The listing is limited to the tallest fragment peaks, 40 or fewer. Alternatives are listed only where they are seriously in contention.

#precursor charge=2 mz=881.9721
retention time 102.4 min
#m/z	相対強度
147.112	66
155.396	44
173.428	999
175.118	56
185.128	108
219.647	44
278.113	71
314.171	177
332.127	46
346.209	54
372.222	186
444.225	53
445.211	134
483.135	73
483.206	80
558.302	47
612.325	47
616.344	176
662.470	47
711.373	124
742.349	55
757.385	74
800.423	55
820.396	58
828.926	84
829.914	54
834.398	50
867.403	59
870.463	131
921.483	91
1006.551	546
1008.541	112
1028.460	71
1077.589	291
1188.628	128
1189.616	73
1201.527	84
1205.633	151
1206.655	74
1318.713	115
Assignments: {"147.112": "y(1)", "346.209": "y(3)", "711.373": "y(6)", "1006.551": "y(9)", "1077.589": "y(10)", "1205.633": "y(11)", "1318.713": "y(12)", "185.128": "b(2)", "314.171": "b(3)", "445.211": "b(4)", "558.302": "b(5)", "757.385": "b(7)", "1188.628": "y(11)-NH3", "332.127": "internal AEM", "444.225": "internal MLQA"}
Plausible peptides:
* LAEMLQAPVVTTYQAK: 99%
Theoretical neutral mass: 1761.9335 Da; Backbone bonds with an ion: 9 of 15; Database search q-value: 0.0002; Protein: Glyoxylate carboligase (ABID13_002831, A0AA41K554); Residues: 223-238; Species: Enterocloster citroniae; Stretches of unproven order: L1-A2, P8-V10, T11-Y13, Q14-A15

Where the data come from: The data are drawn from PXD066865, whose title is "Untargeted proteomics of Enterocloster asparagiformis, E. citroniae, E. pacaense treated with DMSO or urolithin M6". Experimental condition: material: cell lysate; treatment: vehicle (DMSO); time: 4 h. The protein sample was treated with trypsin for digestion. Tandem mass spectra were obtained on Orbitrap Fusion.